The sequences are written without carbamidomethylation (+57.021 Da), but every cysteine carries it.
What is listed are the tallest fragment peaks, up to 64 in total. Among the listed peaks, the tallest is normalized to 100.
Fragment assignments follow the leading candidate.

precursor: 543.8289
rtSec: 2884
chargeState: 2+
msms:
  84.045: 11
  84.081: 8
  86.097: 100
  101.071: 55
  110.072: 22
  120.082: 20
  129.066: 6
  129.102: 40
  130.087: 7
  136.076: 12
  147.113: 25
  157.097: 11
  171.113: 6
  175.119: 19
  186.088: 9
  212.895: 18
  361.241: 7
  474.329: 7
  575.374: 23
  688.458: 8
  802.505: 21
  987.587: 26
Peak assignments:
84.045  Q-NH3 immonium
84.081  K-NH3 immonium
86.097  L/I immonium
101.071  Q immonium
129.102  a2
130.087  y1-NH3
147.113  y1
157.097  b2
186.088  int(GQ)
361.241  y3
474.329  y4
575.374  y5
688.458  y6
802.505  y7
987.587  y9
Leading candidate: VGQNLTLTLK
How sure: 99%
Precursor error: -1.1 ppm
Matched intensity: 78%
Cleavages seen: 8 of 9

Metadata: The sample derives from Microbacterium sp. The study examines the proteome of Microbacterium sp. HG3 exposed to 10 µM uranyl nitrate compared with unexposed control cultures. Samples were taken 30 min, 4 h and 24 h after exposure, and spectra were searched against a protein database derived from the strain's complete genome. Conditions of this sample: strain: HG3. The sample was digested using trypsin. The spectra were recorded on Q Exactive HF.